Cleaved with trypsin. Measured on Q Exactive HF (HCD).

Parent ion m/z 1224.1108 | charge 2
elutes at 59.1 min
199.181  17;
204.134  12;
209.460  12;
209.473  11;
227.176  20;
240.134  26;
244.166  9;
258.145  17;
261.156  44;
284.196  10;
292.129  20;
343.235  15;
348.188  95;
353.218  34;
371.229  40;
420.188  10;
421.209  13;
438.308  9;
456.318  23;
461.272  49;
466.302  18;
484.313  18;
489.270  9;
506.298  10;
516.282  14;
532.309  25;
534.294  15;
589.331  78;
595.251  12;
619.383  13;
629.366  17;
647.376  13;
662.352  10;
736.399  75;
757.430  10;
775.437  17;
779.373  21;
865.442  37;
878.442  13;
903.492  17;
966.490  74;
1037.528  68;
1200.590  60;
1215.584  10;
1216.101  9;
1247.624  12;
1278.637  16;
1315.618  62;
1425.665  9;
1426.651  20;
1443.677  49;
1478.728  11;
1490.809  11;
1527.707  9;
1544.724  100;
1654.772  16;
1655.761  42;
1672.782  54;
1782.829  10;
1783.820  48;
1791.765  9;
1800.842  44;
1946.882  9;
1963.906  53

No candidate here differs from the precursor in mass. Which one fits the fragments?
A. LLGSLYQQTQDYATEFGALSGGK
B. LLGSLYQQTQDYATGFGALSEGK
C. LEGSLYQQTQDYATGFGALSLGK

A, that is, LLGSLYQQTQDYATEFGALSGGK.

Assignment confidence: 0.99
Explained peaks: y15 (1544.724), y4 (348.188), y7 (589.331), y8 (736.399), y10 (966.490), y11 (1037.528), y13 (1315.618), y12 (1200.590), y16 (1672.782), y18 (1963.906), y5 (461.272), y14 (1443.677), y17-NH3 (1783.820), y17 (1800.842), y3 (261.156), y16-NH3 (1655.761), b4 (371.229), y9 (865.442), b4-H2O (353.218), int LGS-H2O (240.134), y6 (532.309), a5 (456.318), b2 (227.176), y14-NH3 (1426.651), int YQ (292.129), b5-H2O (466.302), b5 (484.313), b7 (775.437), int LGS (258.145), b6-H2O (629.366), b8 (903.492), a2 (199.181), y16-H2O (1654.772), a4 (343.235), b6 (647.376), int GSLY (421.209), a6 (619.383), y2 (204.134), b11 (1247.624), b3 (284.196), y17-H2O (1782.829), b7-H2O (757.430), int YQQ (420.188), y14-H2O (1425.665), y18-NH3 (1946.882), y15-NH3 (1527.707)